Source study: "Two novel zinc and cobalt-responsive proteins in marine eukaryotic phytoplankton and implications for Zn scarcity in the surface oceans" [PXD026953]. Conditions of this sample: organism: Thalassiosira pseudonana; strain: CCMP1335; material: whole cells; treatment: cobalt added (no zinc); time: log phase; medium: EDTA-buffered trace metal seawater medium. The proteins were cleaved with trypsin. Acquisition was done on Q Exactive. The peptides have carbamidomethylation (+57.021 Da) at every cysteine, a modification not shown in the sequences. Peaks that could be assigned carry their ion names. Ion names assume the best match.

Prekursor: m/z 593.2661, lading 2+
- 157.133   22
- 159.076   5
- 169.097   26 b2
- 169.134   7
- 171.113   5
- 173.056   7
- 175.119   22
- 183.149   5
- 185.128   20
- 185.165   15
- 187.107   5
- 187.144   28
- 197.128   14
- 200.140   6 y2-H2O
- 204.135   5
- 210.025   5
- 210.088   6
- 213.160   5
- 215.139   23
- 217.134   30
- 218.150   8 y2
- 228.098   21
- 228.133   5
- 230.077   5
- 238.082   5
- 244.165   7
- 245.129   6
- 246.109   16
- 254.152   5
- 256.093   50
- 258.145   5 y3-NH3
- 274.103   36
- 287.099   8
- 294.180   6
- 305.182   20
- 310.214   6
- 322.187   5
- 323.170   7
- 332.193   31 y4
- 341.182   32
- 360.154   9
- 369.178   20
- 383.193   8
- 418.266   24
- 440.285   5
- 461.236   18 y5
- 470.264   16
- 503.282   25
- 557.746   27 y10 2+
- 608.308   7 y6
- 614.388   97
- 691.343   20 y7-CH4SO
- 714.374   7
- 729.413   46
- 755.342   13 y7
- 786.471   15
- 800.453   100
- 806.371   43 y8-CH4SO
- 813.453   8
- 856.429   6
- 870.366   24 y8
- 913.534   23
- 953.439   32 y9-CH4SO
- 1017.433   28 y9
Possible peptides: {"APFDM(ox)FEGGAK": "99%"}
Modified residues: oxidation on M5
Theoretical neutral mass: 1184.5172 Da
Precursor mass error: +0.4 ppm
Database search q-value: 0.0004
Precursor neutral mass: 1184.518 Da
Probable co-eluting peptide: DGTIADPVLGTK [z=2] - 173.056: b2, 274.103: b3, 305.182: y3, 418.266: y4, 614.388: y6, 729.413: y7, 800.453: y8, 913.534: y9